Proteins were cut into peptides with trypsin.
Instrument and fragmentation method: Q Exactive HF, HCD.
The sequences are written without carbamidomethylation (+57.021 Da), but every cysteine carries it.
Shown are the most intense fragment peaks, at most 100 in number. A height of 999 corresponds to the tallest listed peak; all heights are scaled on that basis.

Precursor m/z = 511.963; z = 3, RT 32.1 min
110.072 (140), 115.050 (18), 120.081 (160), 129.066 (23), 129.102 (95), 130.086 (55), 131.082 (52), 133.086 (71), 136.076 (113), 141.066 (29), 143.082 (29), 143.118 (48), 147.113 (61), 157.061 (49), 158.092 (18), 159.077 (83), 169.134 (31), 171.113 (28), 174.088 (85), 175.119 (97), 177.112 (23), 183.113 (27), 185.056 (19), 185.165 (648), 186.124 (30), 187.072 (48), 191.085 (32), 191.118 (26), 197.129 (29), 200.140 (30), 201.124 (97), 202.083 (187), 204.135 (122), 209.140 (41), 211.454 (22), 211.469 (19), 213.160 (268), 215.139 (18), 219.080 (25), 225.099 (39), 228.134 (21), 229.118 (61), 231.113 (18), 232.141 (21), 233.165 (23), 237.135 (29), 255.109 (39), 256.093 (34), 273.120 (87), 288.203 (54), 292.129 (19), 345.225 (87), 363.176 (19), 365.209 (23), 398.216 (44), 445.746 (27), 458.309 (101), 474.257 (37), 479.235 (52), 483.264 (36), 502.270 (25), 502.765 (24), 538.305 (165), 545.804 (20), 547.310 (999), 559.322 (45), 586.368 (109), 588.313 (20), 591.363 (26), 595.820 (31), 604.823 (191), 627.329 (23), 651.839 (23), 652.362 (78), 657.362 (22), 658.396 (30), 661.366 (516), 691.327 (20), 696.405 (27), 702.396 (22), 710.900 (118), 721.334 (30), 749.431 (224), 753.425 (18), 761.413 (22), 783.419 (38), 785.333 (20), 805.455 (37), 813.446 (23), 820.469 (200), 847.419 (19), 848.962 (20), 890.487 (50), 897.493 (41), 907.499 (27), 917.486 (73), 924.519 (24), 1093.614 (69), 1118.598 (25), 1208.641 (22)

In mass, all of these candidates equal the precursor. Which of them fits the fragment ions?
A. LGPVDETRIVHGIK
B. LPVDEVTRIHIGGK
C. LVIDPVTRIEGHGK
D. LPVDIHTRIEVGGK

Pick C, LVIDPVTRIEGHGK. Count the b and y ions that match: 3 for A, 4 for B, 11 for C and 4 for D.

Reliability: secure, 99%
Peak assignments: 147.113 = y1, 204.135 = y2, 398.216 = y4, 897.493 = y8, 1093.614 = y10, 547.310 = y10 2+, 1208.641 = y11, 604.823 = y11 2+, 661.366 = y12 2+, 710.900 = y13 2+, 213.160 = b2, 129.102 = y1-H2O, 130.086 = y1-NH3, 186.124 = y2-H2O, 538.305 = y10-H2O 2+, 595.820 = y11-H2O 2+, 652.362 = y12-H2O 2+, 657.362 = b12-NH3 2+, 185.165 = a2, 159.077 = int EG-CO, 169.134 = int PV-CO, 183.113 = int VT-H2O, 187.072 = int EG, 197.129 = int PV, 201.124 = int VT, 229.118 = int ID, 696.405 = int PVTRIE, 110.072 = Imm-H